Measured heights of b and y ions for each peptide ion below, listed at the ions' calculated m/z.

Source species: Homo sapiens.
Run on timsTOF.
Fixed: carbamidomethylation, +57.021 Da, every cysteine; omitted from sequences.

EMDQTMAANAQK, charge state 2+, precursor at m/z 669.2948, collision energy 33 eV
261.090	93 (b2)
275.171	198 (y2)
346.208	116 (y3)
376.117	83 (b3)
460.251	241 (y4)
504.176	236 (b4)
531.289	434 (y5)
602.326	999 (y6)
605.224	76 (b5)
733.366	608 (y7)
736.264	78 (b6)
807.301	96 (b7)
834.414	393 (y8)
878.338	125 (b8)
962.472	104 (y9)
992.381	83 (b9)
1063.418	43 (b10)
1077.499	71 (y10)
1191.477	80 (b11)
1208.540	86 (y11)

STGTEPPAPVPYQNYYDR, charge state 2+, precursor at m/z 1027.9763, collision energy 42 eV
453.209	675 (y3)
476.199	280 (b5)
573.251	293 (b6)
616.273	414 (y4)
730.315	490 (y5)
741.341	796 (b8)
858.374	598 (y6)
937.463	700 (b10)
1034.515	305 (b11)
1118.490	579 (y8)
1314.611	274 (y10)
1482.701	999 (y12)
1579.754	630 (y13)

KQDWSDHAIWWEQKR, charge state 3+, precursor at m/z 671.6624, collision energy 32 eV
257.161	643 (b2)
303.214	297 (y2)
372.188	482 (b3)
431.272	375 (y3)
449.196	580 (b7²⁺)
466.741	609 (y6²⁺)
484.715	400 (b8²⁺)
541.257	653 (b9²⁺)
558.801	404 (y8²⁺)
560.315	692 (y4)
634.296	892 (b10²⁺)
645.299	385 (b5)
684.844	507 (y10²⁺)
727.336	395 (b11²⁺)
728.360	346 (y11²⁺)
746.394	190 (y5)
760.326	263 (b6)
821.400	682 (y12²⁺)
878.913	960 (y13²⁺)
897.385	166 (b7)
932.474	999 (y6)
942.942	502 (y14²⁺)
968.422	244 (b8)
1045.558	424 (y7)
1081.506	161 (b9)
1116.595	497 (y8)
1368.681	273 (y10)

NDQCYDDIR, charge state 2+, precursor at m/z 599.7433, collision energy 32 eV
230.077	190 (b2)
288.203	316 (y2)
358.136	292 (b3)
403.230	67 (y3)
518.166	83 (b4)
518.257	568 (y4)
681.320	889 (y5)
796.257	29 (b6)
841.351	999 (y6)
911.284	101 (b7)
969.409	239 (y7)
1024.368	33 (b8)
1084.436	161 (y8)

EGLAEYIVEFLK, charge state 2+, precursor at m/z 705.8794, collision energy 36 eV
260.197	398 (y2)
371.193	585 (b4)
407.265	999 (y3)
500.235	398 (b5)
536.308	593 (y4)
635.376	500 (y5)
663.298	679 (b6)
748.460	882 (y6)
875.451	827 (b8)
911.524	695 (y7)
1040.566	648 (y8)
1111.603	601 (y9)
1151.562	390 (b10)
1281.709	234 (y11)

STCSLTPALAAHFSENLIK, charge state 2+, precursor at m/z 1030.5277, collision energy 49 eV
349.118	999 (b3)
436.150	256 (b4)
487.324	272 (y4)
549.234	726 (b5)
616.366	462 (y5)
650.281	355 (b6)
703.398	900 (y6)
818.371	495 (b8)
850.467	503 (y7)
987.526	355 (y8)
1002.492	429 (b10)
1129.600	487 (y10)
1410.774	223 (y13)
1624.906	371 (y15)

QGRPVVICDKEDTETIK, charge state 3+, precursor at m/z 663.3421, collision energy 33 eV
319.193	655 (b6²⁺)
418.206	855 (y7²⁺)
482.253	695 (y8²⁺)
538.310	288 (b5)
619.782	791 (y10²⁺)
637.378	567 (b6)
676.324	751 (y11²⁺)
706.362	967 (y6)
750.462	304 (b7)
835.404	999 (y7)
963.499	431 (y8)
1025.520	360 (b9)
1078.526	536 (y9)
1238.557	456 (y10)

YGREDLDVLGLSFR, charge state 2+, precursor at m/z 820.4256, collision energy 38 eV
221.092	999 (b2)
322.187	444 (y2)
409.219	562 (y3)
506.236	361 (b4)
522.303	597 (y4)
579.325	180 (y5)
621.263	736 (b5)
692.409	222 (y6)
734.347	472 (b6)
791.477	721 (y7)
849.374	964 (b7)
906.504	569 (y8)
948.442	624 (b8)
1019.588	326 (y9)
1061.526	250 (b9)
1118.548	680 (b10)
1134.615	583 (y10)
1263.658	402 (y11)

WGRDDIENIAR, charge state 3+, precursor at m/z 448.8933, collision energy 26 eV
246.156	240 (y2)
315.635	231 (b5²⁺)
359.240	205 (y3)
400.209	188 (b3)
436.698	106 (b7²⁺)
473.283	999 (y4)
493.720	309 (b8²⁺)
579.797	809 (y10²⁺)
602.326	647 (y5)
630.263	982 (b5)
715.410	129 (y6)
743.347	98 (b6)
830.437	115 (y7)
872.390	217 (b7)
986.433	68 (b8)

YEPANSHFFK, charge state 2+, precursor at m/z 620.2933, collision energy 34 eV
294.181	501 (y2)
665.341	243 (y5)
779.383	326 (y6)
799.337	225 (b7)
850.421	370 (y7)
947.473	999 (y8)

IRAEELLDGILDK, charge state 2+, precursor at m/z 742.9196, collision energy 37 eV
262.140	371 (y2)
270.192	621 (b2)
375.224	999 (y3)
470.272	335 (b4)
488.308	549 (y4)
545.329	492 (y5)
660.356	913 (y6)
712.399	763 (b6)
825.483	314 (b7)
886.524	678 (y8)
940.510	350 (b8)
997.531	564 (b9)
1015.567	642 (y9)
1110.615	714 (b10)
1215.647	557 (y11)
1223.699	400 (b11)
1338.726	193 (b12)

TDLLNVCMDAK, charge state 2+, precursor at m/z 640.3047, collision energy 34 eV
217.082	60 (b2)
330.166	677 (b3)
443.250	81 (b4)
464.217	123 (y4)
557.293	212 (b5)
624.248	108 (y5)
656.361	129 (b6)
723.316	252 (y6)
837.359	999 (y7)
950.443	69 (y8)
1063.527	160 (y9)
1178.554	90 (y10)

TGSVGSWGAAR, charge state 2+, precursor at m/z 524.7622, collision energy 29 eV
246.108	198 (b3)
317.193	264 (y3)
345.177	742 (b4)
374.215	386 (y4)
402.198	432 (b5)
489.230	386 (b6)
560.294	224 (y5)
647.326	181 (y6)
675.310	320 (b7)
704.347	999 (y7)
732.331	165 (b8)
803.368	198 (b9)
803.416	557 (y8)
874.405	181 (b10)
890.448	228 (y9)
947.469	152 (y10)